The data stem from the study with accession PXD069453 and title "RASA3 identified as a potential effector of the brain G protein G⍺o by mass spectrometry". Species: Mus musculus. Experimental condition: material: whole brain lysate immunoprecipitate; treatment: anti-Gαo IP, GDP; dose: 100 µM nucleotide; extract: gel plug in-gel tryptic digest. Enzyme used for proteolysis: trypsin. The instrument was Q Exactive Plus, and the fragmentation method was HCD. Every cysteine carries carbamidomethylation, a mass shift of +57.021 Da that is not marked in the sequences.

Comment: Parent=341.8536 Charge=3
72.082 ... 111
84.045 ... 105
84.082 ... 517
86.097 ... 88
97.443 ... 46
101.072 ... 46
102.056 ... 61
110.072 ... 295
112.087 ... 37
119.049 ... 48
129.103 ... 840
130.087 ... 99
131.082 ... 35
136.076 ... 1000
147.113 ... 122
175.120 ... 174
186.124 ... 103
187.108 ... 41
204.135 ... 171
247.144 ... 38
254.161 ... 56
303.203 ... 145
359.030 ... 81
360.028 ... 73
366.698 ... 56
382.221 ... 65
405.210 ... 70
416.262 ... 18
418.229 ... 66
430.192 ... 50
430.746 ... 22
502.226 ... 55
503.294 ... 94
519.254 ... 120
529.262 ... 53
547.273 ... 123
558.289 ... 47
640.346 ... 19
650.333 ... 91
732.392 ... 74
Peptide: YKGKEDVGK
Posterior probability: 0.99
Alternatives: none
Theoretical neutral mass: 1022.5397 Da
Precursor mass error: -0.7 ppm
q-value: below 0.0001
Measured neutral mass: 1022.539 Da
Fragment assignments:
m/z 147.113: y1
m/z 204.135: y2
m/z 303.203: y3
m/z 418.229: y4
m/z 547.273: y5
m/z 732.392: y7
m/z 366.698: y7(2+)
m/z 430.746: y8(2+)
m/z 129.103: y1-H2O
m/z 130.087: y1-NH3
m/z 186.124: y2-H2O
m/z 187.108: y2-NH3
m/z 529.262: y5-H2O
m/z 430.192: int GKED
m/z 72.082: immonium V
m/z 84.045: immonium E-H2O
m/z 84.082: immonium K-NH3
m/z 102.056: immonium E
m/z 136.076: immonium Y